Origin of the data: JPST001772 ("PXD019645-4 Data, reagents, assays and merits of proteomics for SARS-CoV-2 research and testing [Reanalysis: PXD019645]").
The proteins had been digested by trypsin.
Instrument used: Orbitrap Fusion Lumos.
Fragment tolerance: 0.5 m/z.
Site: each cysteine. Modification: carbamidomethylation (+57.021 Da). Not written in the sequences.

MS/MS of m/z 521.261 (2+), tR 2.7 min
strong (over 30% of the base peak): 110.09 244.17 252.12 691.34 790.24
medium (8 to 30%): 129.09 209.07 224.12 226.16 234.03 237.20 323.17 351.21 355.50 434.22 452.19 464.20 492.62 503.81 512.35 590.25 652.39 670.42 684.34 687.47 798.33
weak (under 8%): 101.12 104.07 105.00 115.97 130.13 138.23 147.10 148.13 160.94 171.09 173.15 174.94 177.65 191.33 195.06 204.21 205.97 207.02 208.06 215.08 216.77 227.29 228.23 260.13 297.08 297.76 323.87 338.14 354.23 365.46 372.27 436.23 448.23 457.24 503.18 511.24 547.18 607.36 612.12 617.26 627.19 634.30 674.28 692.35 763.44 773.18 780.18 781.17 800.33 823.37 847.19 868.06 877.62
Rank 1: GGHVTSMQPK (99%)
Mods: none
Molecular formula: C43H72N14O14S
Calculated monoisotopic mass: 1040.5073 Da
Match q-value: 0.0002
Order not shown by the fragments: none
Interpreted peaks: 147.10 is y(1), 244.17 is y(2), 372.27 is y(3), 503.18 is y(4), 590.25 is y(5), 691.34 is y(6), 790.24 is y(7), 464.20 is y(8)^2, 252.12 is b(3), 351.21 is b(4), 452.19 is b(5), 670.42 is b(7), 798.33 is b(8), 129.09 is y(1)-18, 226.16 is y(2)-18, 354.23 is y(3)-18, 674.28 is y(6)-17, 234.03 is b(3)-18, 434.22 is b(5)-18, 224.12 is a(3), 323.17 is a(4), 511.24 is a(6), 512.35 is parent-18^2, 104.07 is immonium M, 110.09 is immonium H, 692.35 is y(6)+i